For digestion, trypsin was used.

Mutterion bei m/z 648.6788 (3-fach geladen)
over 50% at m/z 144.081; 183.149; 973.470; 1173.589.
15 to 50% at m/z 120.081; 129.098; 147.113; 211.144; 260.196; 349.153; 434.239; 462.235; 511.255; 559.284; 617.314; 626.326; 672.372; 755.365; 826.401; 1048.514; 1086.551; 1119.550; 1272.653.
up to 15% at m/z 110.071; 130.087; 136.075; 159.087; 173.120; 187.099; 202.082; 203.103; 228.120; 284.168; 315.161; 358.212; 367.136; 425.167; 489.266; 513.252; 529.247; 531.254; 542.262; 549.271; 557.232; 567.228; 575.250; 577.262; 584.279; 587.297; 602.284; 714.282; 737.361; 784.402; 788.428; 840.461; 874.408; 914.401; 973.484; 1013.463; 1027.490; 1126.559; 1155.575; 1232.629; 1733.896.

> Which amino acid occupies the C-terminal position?
Lysine, symbol K.

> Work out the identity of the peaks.
147.113 → y1
260.196 → y2
489.266 → y4
626.326 → y5
755.365 → y6
826.401 → y7
973.470 → y8
1086.551 → y9
1173.589 → y10
587.297 → y10(2+)
1272.653 → y11
1733.896 → y15
211.144 → b2
358.212 → b3
559.284 → b5
672.372 → b6
130.087 → y1-NH3
737.361 → y6-H2O
1155.575 → y10-H2O
542.262 → b5-NH3
840.461 → b8-H2O
183.149 → a2
202.082 → int SN
349.153 → int FSN
367.136 → int HND
462.235 → int IFSN
110.071 → Imm-H
120.081 → Imm-F

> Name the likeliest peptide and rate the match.
PIFSNIVSLFAEHNDLK, probability 99%

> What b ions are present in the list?
b2, b3, b5 and b6.

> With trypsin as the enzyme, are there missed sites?
None were missed.